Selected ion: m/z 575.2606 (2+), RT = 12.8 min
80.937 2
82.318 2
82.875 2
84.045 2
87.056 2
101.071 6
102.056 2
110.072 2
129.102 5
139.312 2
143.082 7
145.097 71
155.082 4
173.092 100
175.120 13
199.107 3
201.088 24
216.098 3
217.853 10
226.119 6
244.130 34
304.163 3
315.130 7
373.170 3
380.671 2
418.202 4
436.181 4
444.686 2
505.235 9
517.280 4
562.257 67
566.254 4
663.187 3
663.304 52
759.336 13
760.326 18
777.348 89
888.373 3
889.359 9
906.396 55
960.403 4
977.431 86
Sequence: TAAENTGSNER - 99%
Mass error: +0.7 ppm
Cleavages seen: 9 of 10
Source protein: Tyrosine-protein phosphatase non-receptor type substrate 1 (SIRPA, P78324)
Position in protein: 360-370
Neutral mass: 1148.507 Da
What each peak is: b2 at 173.092 | y7 at 777.348 | y9 at 977.431 | a2 at 145.097 | y5 at 562.257 | y8 at 906.396 | y6 at 663.304 | b3 at 244.130 | AE internal at 201.088 | y7-17 at 760.326 | y1 at 175.120 | y7-18 at 759.336 | y4 at 505.235 | y8-17 at 889.359 | AEN internal at 315.130 | AA internal at 143.082 | b3-18 at 226.119 | y9-17 at 960.403 | y3 at 418.202 | precursor-18^2 at 566.254 | b2-18 at 155.082 | NT internal at 216.098 | b4 at 373.170 | y8-18 at 888.373 | y2 at 304.163 | y8-18^2 at 444.686 | imm. E at 102.056 | y7-17^2 at 380.671 | imm. E-18 at 84.045 | imm. N at 87.056

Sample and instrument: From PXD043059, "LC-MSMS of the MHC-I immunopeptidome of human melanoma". The sample is from Homo sapiens. Conditions of this sample: extract: MHC class I immunoprecipitated peptides. No protease was used to prepare these peptides. The data come from orbitrap.